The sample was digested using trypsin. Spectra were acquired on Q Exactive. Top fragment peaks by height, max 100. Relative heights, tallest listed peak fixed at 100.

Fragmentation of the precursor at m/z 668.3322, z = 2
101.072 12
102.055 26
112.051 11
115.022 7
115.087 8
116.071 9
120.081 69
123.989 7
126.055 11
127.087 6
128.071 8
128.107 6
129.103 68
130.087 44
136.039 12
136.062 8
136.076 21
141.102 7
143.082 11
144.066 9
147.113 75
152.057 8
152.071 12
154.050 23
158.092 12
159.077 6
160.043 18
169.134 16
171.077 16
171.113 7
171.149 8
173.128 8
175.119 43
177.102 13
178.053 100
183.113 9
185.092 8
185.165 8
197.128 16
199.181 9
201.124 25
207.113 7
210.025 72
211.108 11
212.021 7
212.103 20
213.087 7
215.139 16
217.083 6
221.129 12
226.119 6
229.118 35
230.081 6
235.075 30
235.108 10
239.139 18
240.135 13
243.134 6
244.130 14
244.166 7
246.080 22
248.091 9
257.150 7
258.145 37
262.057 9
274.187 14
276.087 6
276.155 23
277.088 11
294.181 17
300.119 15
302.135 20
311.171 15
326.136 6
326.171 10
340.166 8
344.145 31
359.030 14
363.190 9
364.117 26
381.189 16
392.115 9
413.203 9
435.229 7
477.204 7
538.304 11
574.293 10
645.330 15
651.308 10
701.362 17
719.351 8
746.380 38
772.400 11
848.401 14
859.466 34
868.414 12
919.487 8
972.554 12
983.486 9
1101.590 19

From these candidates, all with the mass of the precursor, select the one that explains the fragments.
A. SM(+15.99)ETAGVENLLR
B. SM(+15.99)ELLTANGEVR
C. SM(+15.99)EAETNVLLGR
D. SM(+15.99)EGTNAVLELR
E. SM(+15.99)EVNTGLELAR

B, peptide SM(+15.99)ELLTANGEVR. Per candidate, the matched b and y ions number 5 for A, 11 for B, 5 for C, 5 for D and 5 for E.

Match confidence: very strong
Labelled peaks: 102.055: E immonium, 158.092: y1-NH3, 171.077: b2-CH4SO, 175.119: y1, 235.075: b2, 274.187: y2, 300.119: b3-CH4SO, 364.117: b3, 413.203: b4-CH4SO, 477.204: b4, 574.293: y5, 645.330: y6, 746.380: y7, 859.466: y8, 972.554: y9, 1101.590: y10